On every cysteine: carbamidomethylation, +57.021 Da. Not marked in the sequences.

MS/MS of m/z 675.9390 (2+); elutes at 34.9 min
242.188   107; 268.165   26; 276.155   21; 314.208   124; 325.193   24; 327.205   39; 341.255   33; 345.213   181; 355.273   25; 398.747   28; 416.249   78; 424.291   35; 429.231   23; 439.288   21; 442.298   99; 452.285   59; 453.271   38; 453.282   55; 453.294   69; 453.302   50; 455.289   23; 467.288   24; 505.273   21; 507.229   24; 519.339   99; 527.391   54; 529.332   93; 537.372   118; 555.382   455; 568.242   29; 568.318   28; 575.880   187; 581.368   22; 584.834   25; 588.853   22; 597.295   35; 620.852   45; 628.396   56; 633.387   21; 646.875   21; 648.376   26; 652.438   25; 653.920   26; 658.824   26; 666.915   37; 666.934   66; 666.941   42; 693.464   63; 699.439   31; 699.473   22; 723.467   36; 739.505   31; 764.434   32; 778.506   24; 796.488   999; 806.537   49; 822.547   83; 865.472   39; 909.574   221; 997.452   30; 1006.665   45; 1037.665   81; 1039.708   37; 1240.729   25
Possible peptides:
1) TVLKLPAVLAPTK: firm
Modifications: none
Formula: C64H115N15O16
Calculated monoisotopic mass: 1349.8646 Da
Error: -0.9 ppm
Intensity explained: 75%
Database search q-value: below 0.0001
From protein: Glycine--tRNA ligase (glyQS, A0A444W125)
Location: 401-413
Precursor neutral mass: 1349.863 Da
Residues whose order the peaks leave open: T1-V2, P11-K13
Interpreted peaks: 242.188 [internal-LK] | 268.165 [internal-PAV] | 314.208 [b3] | 327.205 [y3-18] | 341.255 [internal-VLK] | 345.213 [y3] | 398.747 [y8^2+] | 416.249 [y4] | 424.291 [b4-18] | 442.298 [b4] | 452.285 [internal-PAVLA] | 455.289 [y9^2+] | 519.339 [y10^2+] | 527.391 [a5] | 529.332 [y5] | 537.372 [b5-18] | 555.382 [b5] | 575.880 [y11^2+] | 628.396 [y6] | 652.438 [b6] | 666.934 [prec-18^2+] | 699.439 [y7] | 723.467 [b7] | 796.488 [y8] | 822.547 [b8] | 909.574 [y9] | 1006.665 [b10] | 1037.665 [y10]

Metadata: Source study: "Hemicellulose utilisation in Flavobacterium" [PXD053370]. This sample is of Flavobacterium sp. F52 origin. Sample conditions: strain: DSM2064 (UW101); material: whole cells; medium: minimal A medium with glucose. The digestion used trypsin. Acquisition was done on Orbitrap Fusion.